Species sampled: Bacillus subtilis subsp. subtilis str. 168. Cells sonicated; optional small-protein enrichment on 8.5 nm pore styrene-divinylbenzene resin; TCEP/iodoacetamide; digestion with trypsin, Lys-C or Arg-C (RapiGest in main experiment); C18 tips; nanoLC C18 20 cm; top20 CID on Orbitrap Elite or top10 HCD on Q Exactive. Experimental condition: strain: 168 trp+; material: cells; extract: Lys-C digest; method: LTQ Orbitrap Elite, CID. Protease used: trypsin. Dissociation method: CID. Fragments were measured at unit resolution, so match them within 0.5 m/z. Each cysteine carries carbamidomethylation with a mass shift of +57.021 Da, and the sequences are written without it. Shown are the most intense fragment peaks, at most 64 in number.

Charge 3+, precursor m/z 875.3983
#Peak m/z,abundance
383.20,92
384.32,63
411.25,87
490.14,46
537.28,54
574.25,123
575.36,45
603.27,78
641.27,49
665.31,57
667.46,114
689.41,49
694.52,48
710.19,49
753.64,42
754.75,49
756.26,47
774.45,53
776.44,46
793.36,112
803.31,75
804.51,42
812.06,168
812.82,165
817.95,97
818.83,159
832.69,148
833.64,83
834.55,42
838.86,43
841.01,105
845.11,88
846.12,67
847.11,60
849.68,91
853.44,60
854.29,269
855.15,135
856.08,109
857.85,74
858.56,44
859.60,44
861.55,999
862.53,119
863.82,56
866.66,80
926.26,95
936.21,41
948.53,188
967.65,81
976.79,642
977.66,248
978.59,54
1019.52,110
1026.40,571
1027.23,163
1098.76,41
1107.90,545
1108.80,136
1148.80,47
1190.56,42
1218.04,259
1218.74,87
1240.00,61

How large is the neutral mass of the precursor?
2623.173 Da. Working: subtract the proton mass 1.00728 from the m/z, then multiply by 3.

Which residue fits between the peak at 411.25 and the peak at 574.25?
Subtraction gives 163.00, which matches the residue mass of tyrosine (Y) (163.06).

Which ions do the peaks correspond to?
* 667.46 = y5
* 967.65 = y7
* 641.27 = y10^2+
* 817.95 = y13^2+
* 861.55 = y14^2+
* 926.26 = y15^2+
* 976.79 = y16^2+
* 1026.40 = y17^2+
* 1107.90 = y18^2+
* 793.36 = y19^3+
* 1218.04 = y20^2+
* 812.06 = y20^3+
* 411.25 = b3
* 574.25 = b4
* 383.20 = a3
* 575.36 = b4 13C

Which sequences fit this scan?
(carb)-FGYYVTESSEHNAEYHPYFIK
Match confidence: 85%

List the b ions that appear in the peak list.
b3 and b4.